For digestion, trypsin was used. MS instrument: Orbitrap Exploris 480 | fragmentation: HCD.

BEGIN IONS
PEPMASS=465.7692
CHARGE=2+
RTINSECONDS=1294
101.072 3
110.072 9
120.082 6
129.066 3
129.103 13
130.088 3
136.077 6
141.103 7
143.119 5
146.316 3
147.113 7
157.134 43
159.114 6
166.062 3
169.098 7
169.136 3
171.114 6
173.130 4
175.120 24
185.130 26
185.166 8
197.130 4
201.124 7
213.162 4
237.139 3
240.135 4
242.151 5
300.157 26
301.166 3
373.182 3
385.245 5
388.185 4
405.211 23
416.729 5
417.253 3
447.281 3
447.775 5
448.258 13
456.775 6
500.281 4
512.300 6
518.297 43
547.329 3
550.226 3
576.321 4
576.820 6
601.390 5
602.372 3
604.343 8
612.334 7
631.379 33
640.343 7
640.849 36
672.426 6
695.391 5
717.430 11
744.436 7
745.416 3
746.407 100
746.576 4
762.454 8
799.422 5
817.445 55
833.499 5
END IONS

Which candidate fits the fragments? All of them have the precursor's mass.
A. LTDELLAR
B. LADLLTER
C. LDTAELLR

LADLLTER, listed as B. b and y ions matched: 2 for A, 8 for B and 2 for C.

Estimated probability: 0.99
Interpreted peaks: 157.134 = a2+, 175.120 = y1+, 185.130 = b2+, 300.157 = b3+, 388.185 = y3-NH3+, 405.211 = y3+, 500.281 = y4-H2O+, 518.297 = y4+, 631.379 = y5+, 746.407 = y6+, 817.445 = y7+